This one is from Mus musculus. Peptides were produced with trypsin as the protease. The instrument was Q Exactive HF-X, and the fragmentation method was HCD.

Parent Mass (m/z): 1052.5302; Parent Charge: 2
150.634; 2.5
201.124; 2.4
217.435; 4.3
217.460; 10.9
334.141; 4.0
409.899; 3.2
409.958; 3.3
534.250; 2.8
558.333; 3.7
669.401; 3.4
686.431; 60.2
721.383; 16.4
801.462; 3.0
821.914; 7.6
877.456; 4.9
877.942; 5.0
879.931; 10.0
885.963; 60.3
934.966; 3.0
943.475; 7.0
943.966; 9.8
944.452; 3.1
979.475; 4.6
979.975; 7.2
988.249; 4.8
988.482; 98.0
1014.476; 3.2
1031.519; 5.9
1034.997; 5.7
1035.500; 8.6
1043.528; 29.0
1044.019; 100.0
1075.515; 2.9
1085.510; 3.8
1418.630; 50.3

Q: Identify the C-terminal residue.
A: That is lysine (K).

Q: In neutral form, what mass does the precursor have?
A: The calculation (m/z − 1.00728) × 2 returns 2103.046 Da.

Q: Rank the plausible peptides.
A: FADLSEAANRNNDALRQAK (confident)

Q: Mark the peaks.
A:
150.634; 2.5 ?
201.124; 2.4 y2-17
217.435; 4.3 ?
217.460; 10.9 ?
334.141; 4.0 b3
409.899; 3.2 ?
409.958; 3.3 ?
534.250; 2.8 b5
558.333; 3.7 ?
669.401; 3.4 y6-17
686.431; 60.2 y6
721.383; 16.4 y13^2
801.462; 3.0 y7
821.914; 7.6 ?
877.456; 4.9 y16-17^2
877.942; 5.0 ?
879.931; 10.0 b16^2
885.963; 60.3 y16^2
934.966; 3.0 ?
943.475; 7.0 y17^2
943.966; 9.8 b17^2
944.452; 3.1 ?
979.475; 4.6 b18^2
979.975; 7.2 b18^2 iso1
988.249; 4.8 ?
988.482; 98.0 ?
1014.476; 3.2 ?
1031.519; 5.9 ?
1034.997; 5.7 ?
1035.500; 8.6 ?
1043.528; 29.0 precursor-18^2
1044.019; 100.0 precursor-17^2
1075.515; 2.9 b10
1085.510; 3.8 ?
1418.630; 50.3 b13